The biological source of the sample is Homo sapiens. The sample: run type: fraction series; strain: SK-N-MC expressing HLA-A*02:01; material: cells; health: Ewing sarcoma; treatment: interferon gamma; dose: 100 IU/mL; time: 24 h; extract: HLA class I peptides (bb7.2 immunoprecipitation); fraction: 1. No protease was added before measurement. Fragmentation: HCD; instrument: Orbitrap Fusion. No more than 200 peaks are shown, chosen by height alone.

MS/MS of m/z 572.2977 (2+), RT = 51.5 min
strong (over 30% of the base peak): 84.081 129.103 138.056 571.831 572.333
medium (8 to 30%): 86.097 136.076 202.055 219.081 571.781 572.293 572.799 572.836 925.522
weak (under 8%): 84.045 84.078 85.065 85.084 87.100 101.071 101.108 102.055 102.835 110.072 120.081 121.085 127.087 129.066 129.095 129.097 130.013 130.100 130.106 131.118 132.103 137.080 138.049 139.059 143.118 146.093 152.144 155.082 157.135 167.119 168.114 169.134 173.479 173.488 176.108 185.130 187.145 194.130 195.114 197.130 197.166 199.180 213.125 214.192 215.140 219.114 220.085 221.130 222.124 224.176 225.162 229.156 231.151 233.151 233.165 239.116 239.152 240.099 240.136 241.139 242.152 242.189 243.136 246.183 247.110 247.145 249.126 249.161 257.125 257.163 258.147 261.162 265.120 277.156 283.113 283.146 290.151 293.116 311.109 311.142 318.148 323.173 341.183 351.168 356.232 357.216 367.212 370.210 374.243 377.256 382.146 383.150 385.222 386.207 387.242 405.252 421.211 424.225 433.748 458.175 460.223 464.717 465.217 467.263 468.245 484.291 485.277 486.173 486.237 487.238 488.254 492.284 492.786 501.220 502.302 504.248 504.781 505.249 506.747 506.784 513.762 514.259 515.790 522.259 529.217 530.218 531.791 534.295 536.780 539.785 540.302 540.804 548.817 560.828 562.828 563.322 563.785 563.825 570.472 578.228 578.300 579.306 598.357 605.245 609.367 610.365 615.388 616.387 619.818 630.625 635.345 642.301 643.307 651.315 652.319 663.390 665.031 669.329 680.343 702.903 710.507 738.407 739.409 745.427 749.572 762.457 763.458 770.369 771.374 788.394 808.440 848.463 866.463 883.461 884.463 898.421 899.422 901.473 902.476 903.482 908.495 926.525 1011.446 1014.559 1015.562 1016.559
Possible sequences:
1. AM(ox)YFIQQKV	0.99
Elemental formula: C53H82N12O14S
Calculated monoisotopic mass: 1142.5794 Da
Error: +1.2 ppm
Share of listed intensity explained: 28%
Bonds covered: 8 of 8
Protein: Epidermal growth factor receptor substrate 15-like 1 (EPS15L1, Q9UBC2)
Residues: 336-344
Protein's organism: Homo sapiens
Measured neutral mass: 1142.581 Da
What each peak is: 246.183 y2; 374.243 y3; 502.302 y4; 615.388 y5; 762.457 y6; 925.522 y7; 536.780 y8^2+; 219.081 b2; 382.146 b3; 529.217 b4; 642.301 b5; 898.421 b7; 513.762 b8^2+; 229.156 y2-NH3; 356.232 y3-H2O; 357.216 y3-NH3; 484.291 y4-H2O; 485.277 y4-NH3; 598.357 y5-NH3; 745.427 y6-NH3; 908.495 y7-NH3; 504.781 y8-CH4SO^2+; 155.082 b2-CH4SO; 318.148 b3-CH4SO; 465.217 b4-CH4SO; 578.300 b5-CH4SO; 505.249 b8-NH3^2+; 501.220 a4; 540.302 p-CH4SO^2+; 563.785 p-NH3^2+; 370.210 int(IQQ); 385.222 int(QQK); 424.225 int(YFI); 458.175 int(M(ox)YF); 84.045 imm. Q-NH3; 84.081 imm. K-NH3; 86.097 imm. L/I; 101.071 imm. Q; 101.108 imm. K; 120.081 imm. F; 136.076 imm. Y; 85.084 imm. K-NH3 isotope; 87.100 imm. L/I isotope; 121.085 imm. F isotope; 137.080 imm. Y isotope; 220.085 b2 isotope; 383.150 b3 isotope; 514.259 b8^2+ isotope; 530.218 b4 isotope; 540.804 p-CH4SO^2+ isotope; 579.306 b5-CH4SO isotope; 616.387 y5 isotope; 643.307 b5 isotope; 763.458 y6 isotope; 899.422 b7 isotope; 926.525 y7 isotope
Likely interfering peptide: KIYEKTFTL, 2+, precursor 571.83. Ions: 132.103 y1; 233.151 y2; 242.189 b2; 405.252 b3; 534.295 b4; 609.367 y5; 738.407 y6; 901.473 y7; 1014.559 y8